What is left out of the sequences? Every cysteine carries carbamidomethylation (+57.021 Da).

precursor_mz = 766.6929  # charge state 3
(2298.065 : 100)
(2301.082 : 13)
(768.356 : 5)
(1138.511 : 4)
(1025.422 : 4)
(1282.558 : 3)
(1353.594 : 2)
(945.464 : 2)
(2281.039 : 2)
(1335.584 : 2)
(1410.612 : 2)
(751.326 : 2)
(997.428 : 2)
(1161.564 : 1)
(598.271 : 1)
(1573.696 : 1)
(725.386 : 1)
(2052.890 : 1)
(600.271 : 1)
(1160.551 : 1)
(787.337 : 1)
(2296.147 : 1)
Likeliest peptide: VGGDRDAHGCIGSAGYTYSQVK, 90%
Mods: only the fixed ones
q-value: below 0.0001
Identified fragments:
mz,ion
2298.07,precursor
1138.51,b11
1025.42,b10
1282.56,b13
1353.59,b14
945.46,y8
1335.58,b14-18
1410.61,b15
997.43,a10
1161.56,y11+i
598.27,b12(2+)
1573.70,b16
725.39,y6
2052.89,b20
600.27,b6
1160.55,y11
787.34,b16(2+)

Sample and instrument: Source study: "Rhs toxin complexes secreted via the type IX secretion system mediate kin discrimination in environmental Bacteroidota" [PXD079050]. In terms of species, the sample is from Chryseobacterium nematophagum. Experimental condition: material: culture supernatant (secreted proteins); genotype: wild type; time: overnight culture; extract: TCA precipitation. Cleaved with trypsin. Instrument used: timsTOF HT.